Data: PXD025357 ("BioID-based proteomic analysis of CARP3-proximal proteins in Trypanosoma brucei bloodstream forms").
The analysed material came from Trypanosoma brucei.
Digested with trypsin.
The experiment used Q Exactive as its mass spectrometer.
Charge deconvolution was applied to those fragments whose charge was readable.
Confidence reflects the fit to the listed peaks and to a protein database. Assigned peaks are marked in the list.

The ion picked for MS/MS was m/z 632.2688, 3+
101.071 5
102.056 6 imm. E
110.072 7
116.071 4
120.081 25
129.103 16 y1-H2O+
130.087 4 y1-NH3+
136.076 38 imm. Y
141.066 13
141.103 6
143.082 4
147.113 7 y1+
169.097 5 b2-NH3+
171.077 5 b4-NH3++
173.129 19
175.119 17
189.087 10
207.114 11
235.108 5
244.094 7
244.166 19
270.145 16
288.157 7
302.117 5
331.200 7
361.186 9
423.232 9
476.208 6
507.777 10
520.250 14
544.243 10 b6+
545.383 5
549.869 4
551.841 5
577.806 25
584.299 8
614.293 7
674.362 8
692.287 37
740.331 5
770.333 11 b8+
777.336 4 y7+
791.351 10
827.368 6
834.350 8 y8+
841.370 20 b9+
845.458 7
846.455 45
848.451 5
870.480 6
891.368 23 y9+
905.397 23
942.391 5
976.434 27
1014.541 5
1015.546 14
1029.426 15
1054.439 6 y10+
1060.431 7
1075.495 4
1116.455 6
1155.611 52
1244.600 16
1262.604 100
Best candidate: KGGDGEPEAYGGDEDAEAK, probability 90%
Chemical formula: C77H115N21O35; Cleavages seen: 7 of 18; Protein: Cytosolic carboxypeptidase-like protein 5 (Tb04.29M18.130, Q583K9); Location: 174-192; Organism: Trypanosoma brucei